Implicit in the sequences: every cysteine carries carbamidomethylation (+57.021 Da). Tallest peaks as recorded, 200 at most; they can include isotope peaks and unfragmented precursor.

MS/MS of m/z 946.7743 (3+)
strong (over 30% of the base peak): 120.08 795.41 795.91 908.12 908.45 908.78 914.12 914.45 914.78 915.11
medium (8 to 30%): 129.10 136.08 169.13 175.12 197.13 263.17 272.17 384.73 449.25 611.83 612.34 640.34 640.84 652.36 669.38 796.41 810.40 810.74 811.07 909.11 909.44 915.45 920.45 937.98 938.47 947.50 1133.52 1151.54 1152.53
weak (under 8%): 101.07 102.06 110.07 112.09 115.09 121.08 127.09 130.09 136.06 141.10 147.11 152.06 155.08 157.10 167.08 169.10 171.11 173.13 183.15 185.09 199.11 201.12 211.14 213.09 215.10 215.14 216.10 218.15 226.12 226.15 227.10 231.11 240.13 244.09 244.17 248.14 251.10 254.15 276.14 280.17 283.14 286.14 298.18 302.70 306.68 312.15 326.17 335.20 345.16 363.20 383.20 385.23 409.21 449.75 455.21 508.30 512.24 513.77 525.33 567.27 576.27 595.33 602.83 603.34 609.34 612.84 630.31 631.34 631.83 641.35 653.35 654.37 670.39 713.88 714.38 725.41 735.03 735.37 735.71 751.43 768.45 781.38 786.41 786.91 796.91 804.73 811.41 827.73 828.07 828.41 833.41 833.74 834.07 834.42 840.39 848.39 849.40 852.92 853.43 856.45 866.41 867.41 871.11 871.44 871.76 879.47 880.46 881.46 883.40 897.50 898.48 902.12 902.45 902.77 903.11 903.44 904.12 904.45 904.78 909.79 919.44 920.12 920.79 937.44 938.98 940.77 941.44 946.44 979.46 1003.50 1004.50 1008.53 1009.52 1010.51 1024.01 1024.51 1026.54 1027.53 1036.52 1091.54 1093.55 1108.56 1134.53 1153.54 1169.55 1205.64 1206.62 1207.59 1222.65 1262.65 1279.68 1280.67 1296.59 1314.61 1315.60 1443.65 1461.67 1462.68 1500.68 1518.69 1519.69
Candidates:
#1 ELS(+79.97)PERGDAVDYFGPVEEVGSPRPR (confidence 0.99)
Theoretical neutral mass: 2837.3022 Da | Mass error: -0.4 ppm | Share of listed intensity explained: 65% | Bonds covered: 17 of 24 | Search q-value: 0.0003 | Species: Neurospora crassa | Observed mass: 2837.301 Da | Residues whose order the peaks leave open: E1-S3, P4-R6, G7-D8, P15-V16, P22-R23
Marked peaks: y1 175.12, y2 272.17, y4 525.33, y4 2+ 263.17, y5 2+ 306.68, y6 669.38, y6 2+ 335.20, y7 768.45, y7 2+ 384.73, y8 897.50, y8 2+ 449.25, y9 1026.54, y9 2+ 513.77, y11 1222.65, y11 2+ 611.83, y12 1279.68, y12 2+ 640.34, y13 2+ 713.88, y14 2+ 795.41, y15 2+ 852.92, y16 2+ 902.45, y17 2+ 937.98, y19 2+ 1024.01, y22 3+ 810.40, y4-NH3 508.30, y5-NH3 595.33, y6-NH3 652.36, y7-NH3 751.43, y8-H2O 879.47, y8-NH3 880.46, y9-H2O 1008.53, y9-NH3 1009.52, y11-NH3 1205.64, y11-H2O 2+ 602.83, y12-NH3 1262.65, y12-H2O 2+ 631.34, y14-H2O 2+ 786.41, y20-NH3 2+ 1093.55, b3-H3PO4 312.15, b4-H3PO4 409.21, b8-H3PO4 866.41, b9-H3PO4 937.44, b10-H3PO4 1036.52, b11-H3PO4 1151.54, b11-H3PO4 2+ 576.27, b12-H3PO4 1314.61, b13-H3PO4 1461.67, b14-H3PO4 1518.69, a1 102.06, a2 215.14, parent-H3PO4 3+ 914.12, parent-H2O 3+ 940.77, internal-GP-CO 127.09, internal-VG-CO 129.10, internal-GP 155.08, internal-VG 157.10, internal-SP-H2O 167.08, internal-PV-CO 169.13, internal-AV 171.11, internal-SP 185.09, internal-PV 197.13, internal-PE-CO 199.11, internal-VD 215.10, internal-PE 227.10, internal-GDA 244.09, internal-GPV 254.15, internal-DAV 286.14, internal-PVE 326.17, internal-GPVE 383.20, Imm-R-NH3 112.09, Imm-F 120.08, Imm-Y 136.08, Imm-F isotope 121.08, y7 2+ isotope 385.23, y11 2+ isotope 612.34, y11 2+ 2nd isotope 612.84, y12-H2O 2+ isotope 631.83, y12 2+ isotope 640.84, y12 2+ 2nd isotope 641.35, y6-NH3 isotope 653.35, y6 isotope 670.39, y13 2+ isotope 714.38, y14-H2O 2+ isotope 786.91, y14 2+ isotope 795.91, y14 2+ 2nd isotope 796.41, y14 2+ 3rd isotope 796.91, y22 3+ isotope 810.74, y22 3+ 2nd isotope 811.07, y22 3+ 3rd isotope 811.41, b8-H3PO4 isotope 867.41, y8-NH3 isotope 881.46, parent-H3PO4 3+ isotope 914.45, parent-H3PO4 3+ 2nd isotope 914.78, parent-H3PO4 3+ 3rd isotope 915.11, y17 2+ isotope 938.47, y17 2+ 2nd isotope 938.98, y9-NH3 isotope 1010.51, y19 2+ isotope 1024.51, b11-H3PO4 isotope 1152.53, b11-H3PO4 2nd isotope 1153.54, b12-H3PO4 isotope 1315.60, b13-H3PO4 isotope 1462.68, b14-H3PO4 isotope 1519.69

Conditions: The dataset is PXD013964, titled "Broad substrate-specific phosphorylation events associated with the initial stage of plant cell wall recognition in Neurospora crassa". Species: Neurospora crassa. Conditions of this sample: strain: FGSC 2489; genotype: wild type; medium: Vogel's salts, pre-grown on 2% sucrose; treatment: D-glucose; dose: 2 mM; time: 2 minute; extract: IMAC phosphopeptide enrichment. Digestion enzyme: trypsin. Acquired on Q Exactive.